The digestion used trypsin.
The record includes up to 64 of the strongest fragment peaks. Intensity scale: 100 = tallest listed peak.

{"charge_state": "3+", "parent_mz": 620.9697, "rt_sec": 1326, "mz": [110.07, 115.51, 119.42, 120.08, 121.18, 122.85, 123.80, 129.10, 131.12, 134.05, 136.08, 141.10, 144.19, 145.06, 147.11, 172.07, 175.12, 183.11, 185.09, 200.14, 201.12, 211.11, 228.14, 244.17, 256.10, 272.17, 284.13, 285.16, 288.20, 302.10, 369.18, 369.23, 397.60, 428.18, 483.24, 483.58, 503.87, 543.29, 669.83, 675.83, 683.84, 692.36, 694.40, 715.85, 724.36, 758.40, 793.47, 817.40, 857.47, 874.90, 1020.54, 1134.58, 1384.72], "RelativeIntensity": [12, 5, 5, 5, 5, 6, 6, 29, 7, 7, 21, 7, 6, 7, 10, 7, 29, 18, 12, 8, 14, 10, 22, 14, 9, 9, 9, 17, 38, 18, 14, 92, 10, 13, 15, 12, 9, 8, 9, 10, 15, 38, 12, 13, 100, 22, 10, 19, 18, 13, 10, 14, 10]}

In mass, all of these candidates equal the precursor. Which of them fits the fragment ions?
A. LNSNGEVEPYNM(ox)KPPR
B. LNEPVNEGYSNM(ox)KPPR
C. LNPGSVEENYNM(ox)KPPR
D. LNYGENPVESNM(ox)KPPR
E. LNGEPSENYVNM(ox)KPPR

Final answer: E, LNGEPSENYVNM(ox)KPPR. b and y ions matched in the spectrum: 6 for A, 6 for B, 6 for C, 6 for D and 12 for E.

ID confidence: 99%
Assignments:
136.08	immonium Y
172.07	internal NG
175.12	y1
185.09	internal PS
200.14	a2
211.11	b2-NH3
228.14	b2
272.17	y2
284.13	internal GEP
285.16	b3
369.23	y3
428.18	internal PSEN
675.83	y11 2+
692.36	y12-CH4SO 2+
694.40	y6-CH4SO
715.85	y12-NH3 2+
724.36	y12 2+
758.40	y6
793.47	y7-CH4SO
817.40	y14 2+
857.47	y7
1020.54	y8
1134.58	y9